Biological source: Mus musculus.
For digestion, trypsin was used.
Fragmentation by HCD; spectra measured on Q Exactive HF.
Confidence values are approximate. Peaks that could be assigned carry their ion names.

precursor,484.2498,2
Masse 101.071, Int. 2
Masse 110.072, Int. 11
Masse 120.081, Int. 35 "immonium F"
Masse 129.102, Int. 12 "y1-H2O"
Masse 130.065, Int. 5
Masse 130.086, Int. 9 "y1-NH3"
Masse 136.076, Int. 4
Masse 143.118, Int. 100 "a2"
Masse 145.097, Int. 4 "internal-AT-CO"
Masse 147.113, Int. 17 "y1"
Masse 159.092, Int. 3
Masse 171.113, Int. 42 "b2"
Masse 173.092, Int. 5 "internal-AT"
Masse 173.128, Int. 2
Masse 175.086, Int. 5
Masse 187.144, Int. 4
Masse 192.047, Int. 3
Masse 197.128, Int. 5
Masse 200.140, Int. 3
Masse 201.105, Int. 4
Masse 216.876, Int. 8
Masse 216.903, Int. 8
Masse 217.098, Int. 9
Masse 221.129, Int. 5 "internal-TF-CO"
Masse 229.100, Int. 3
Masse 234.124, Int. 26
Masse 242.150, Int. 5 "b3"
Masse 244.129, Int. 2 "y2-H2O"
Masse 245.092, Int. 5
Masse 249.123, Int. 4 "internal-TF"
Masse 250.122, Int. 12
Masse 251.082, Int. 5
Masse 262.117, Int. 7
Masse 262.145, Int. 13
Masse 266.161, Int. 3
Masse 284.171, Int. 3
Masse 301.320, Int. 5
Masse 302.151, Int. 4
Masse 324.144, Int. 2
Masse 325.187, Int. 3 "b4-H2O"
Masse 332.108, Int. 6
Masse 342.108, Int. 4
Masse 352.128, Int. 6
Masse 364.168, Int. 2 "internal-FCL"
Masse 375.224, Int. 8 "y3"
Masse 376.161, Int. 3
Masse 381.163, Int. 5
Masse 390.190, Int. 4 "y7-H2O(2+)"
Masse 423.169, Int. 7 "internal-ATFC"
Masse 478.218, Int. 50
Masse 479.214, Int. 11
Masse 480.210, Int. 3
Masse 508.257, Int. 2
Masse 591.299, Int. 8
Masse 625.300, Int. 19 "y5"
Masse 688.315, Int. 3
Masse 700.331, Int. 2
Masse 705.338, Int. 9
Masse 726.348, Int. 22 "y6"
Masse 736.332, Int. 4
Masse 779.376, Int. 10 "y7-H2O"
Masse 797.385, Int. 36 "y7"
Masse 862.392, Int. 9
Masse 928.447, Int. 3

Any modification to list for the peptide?
No, none to report.

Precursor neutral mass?
With 1.00728 as the proton mass, (m/z − 1.00728) × 2 = 966.485 Da.

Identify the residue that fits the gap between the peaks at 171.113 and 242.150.
The gap comes to 71.037. The residue that fits is alanine (A), residue mass 71.037.

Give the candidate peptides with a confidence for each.
* GLATFCLDK (almost certain, 99%)
Another precursor seems to contribute: NFNLPMCK [z=2] - y2 250.122, b2 262.117, b3 376.161, y3 381.163, y4 478.218, y5 591.299, y6 705.338